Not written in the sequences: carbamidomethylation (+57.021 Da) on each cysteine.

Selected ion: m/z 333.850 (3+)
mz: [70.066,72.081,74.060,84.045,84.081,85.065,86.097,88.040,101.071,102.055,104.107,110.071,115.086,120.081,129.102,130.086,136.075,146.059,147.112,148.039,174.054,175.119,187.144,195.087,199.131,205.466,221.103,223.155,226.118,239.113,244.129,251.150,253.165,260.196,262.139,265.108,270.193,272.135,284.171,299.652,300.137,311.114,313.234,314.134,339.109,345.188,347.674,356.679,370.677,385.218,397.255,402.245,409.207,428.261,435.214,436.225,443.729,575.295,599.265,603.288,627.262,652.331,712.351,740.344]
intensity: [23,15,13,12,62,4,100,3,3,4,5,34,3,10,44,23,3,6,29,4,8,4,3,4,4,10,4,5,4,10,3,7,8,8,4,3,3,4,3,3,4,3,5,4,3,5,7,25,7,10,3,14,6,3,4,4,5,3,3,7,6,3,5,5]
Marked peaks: [(147.11, "y1+ +K"), (74.06, "y1++"), (260.20, "y2+ +L"), (397.26, "y3+ +H"), (199.13, "y3++"), (443.73, "y6++ +RDW(diox)"), (270.19, "b2+ +IR"), (385.22, "b3+ +D"), (603.29, "b4+ +W(diox)"), (740.34, "b5+ +H"), (370.68, "b5++"), (129.10, "y1-H2O+"), (130.09, "y1-NH3+"), (299.65, "y4-NH3++"), (435.21, "y6-NH3++"), (253.17, "b2-NH3+"), (575.30, "a4+"), (712.35, "a5+"), (223.16, "internal-HL-CO"), (251.15, "internal-HL"), (272.14, "internal-RD"), (627.26, "internal-RDW(diox)H"), (84.08, "Imm-K-NH3"), (86.10, "Imm-L/I"), (88.04, "Imm-D"), (110.07, "Imm-H")]
What it could be: {"IRDW(diox)HLK": 0.90}
PTMs: dioxidation on W4
Chemical formula: C45H70N14O12
Matched intensity: 63%
Cleavages seen: 6 of 6
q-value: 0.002
Protein match: Keratin, type I cytoskeletal 13 (Krt13, P08730)
Residues: 128-134
Species: Mus musculus
Neutral mass: 998.528 Da
Order not shown by the fragments: none

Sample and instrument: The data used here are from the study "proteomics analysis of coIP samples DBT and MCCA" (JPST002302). Species sampled: Mus musculus. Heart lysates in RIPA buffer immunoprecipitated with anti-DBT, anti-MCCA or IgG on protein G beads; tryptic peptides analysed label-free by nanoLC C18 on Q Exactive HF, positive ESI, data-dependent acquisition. Sample conditions: treatment: anti-MCCA antibody pull-down. Digestion: trypsin. Acquired with HCD fragmentation.